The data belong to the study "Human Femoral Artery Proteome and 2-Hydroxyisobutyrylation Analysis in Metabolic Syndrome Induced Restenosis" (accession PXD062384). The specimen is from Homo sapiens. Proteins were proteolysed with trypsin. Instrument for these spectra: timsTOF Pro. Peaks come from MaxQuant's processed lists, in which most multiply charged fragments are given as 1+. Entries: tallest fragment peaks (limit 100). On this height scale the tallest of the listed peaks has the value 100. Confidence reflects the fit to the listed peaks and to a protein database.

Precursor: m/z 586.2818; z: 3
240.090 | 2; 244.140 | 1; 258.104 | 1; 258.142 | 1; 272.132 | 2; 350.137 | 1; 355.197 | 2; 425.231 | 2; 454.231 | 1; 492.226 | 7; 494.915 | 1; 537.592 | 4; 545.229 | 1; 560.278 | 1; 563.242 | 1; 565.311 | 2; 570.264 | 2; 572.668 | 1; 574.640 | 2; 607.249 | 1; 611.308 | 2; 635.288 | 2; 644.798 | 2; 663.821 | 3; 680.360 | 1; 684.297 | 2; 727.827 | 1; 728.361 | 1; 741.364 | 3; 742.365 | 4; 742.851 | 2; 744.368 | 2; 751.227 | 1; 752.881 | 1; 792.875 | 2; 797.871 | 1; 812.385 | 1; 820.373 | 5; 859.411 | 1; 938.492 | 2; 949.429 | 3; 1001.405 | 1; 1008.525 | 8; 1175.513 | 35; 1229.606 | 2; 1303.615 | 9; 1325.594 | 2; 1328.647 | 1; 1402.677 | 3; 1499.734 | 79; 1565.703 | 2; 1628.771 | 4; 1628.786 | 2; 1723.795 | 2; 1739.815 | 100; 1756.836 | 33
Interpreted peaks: 355.197 (int. KPE); 454.231 (b4); 492.226 (y4); 607.249 (y5); 680.360 (int. PVKPEE); 684.297 (int. PEEGRD); 741.364 (y13-H2O++); 820.373 (y7); 949.429 (y8); 1175.513 (y10); 1303.615 (y11); 1402.677 (y12); 1499.734 (y13); 1565.703 (b14-NH3); 1628.771 (y14); 1756.836 (precursor)
Potential peptides:
- QEPVKPEEGRDMAN(deam)R | 90%
Elemental formula: C71H117N23O27S
Calculated mass: 1755.8210 Da
Intensity explained: 52%
Bond coverage: 9 of 14
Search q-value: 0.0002